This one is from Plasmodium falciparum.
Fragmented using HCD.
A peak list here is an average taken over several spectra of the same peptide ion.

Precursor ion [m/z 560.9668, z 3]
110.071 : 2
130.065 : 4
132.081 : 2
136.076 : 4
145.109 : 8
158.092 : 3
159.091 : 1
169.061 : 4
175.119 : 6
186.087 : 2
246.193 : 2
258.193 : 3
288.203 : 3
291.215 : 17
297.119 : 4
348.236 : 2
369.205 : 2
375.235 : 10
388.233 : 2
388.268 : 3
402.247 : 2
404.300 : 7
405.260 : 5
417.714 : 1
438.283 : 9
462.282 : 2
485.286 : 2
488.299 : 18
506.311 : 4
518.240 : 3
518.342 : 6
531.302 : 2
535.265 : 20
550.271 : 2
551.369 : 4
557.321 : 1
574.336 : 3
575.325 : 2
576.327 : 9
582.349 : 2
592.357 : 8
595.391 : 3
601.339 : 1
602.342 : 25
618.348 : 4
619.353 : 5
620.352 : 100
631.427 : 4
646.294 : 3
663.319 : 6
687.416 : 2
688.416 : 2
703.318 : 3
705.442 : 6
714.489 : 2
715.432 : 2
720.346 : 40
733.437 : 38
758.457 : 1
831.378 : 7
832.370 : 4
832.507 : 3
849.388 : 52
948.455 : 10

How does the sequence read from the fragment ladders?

Since the precursor at m/z 560.9668 has charge 3+, its neutral mass is 1679.879 Da.

y ladder (C-terminus first), start = water + proton (19.018):
y1 175.119: +156.101 = R
y2 288.203: +113.084 = L/I
y3 375.235: +87.032 = S
y ion 535.265: +160.030 = a gap that may be C + G (this step gives no order)
y ion 663.319: +128.054 = Q
y ion 720.346: +57.027 = G
y ion 849.388: +129.042 = E
y ion 948.455: +99.067 = V
From the end of the y ladder to the whole peptide (MH+): 732.43 = an open gap

b-ion series, N-terminus onward, starting at 1.007 (a proton):
b1 258.193: +257.186 = L/I with the terminal +144.10
b2 405.260: +147.067 = F
b3 506.311: +101.051 = T
b4 620.352: +114.041 = N
b5 733.437: +113.085 = L/I
b6 832.507: +99.070 = V

Partial sequence: (+144.10)-LFTNLVEGQ[160.030 Da]SLR. L = Leu or Ile.

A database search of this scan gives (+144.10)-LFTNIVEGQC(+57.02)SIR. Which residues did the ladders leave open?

- C(+57.02): calculated 160.031, observed 160.030
Its calculated mass is 1679.879 Da, and the precursor gives 1679.879.

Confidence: confident
Fragment assignments:
b4	620.352
y7	849.388
y6	720.346
b5	733.437
b4-H2O	602.342
y4	535.265
b3-H2O	488.299
y3	375.235
y8	948.455
a4	592.357
cleaved tag	145.109
y7-H2O	831.378
y5	663.319
a5	705.442
y1	175.119
b2	405.260
y7-H2O isotope	832.370
b3	506.311
b1	258.193
y4-NH3	518.240
y6-NH3	703.318
y2	288.203
y5-NH3	646.294
b6	832.507
y1-NH3	158.092
internal-GQ	186.087
b5-H2O	715.432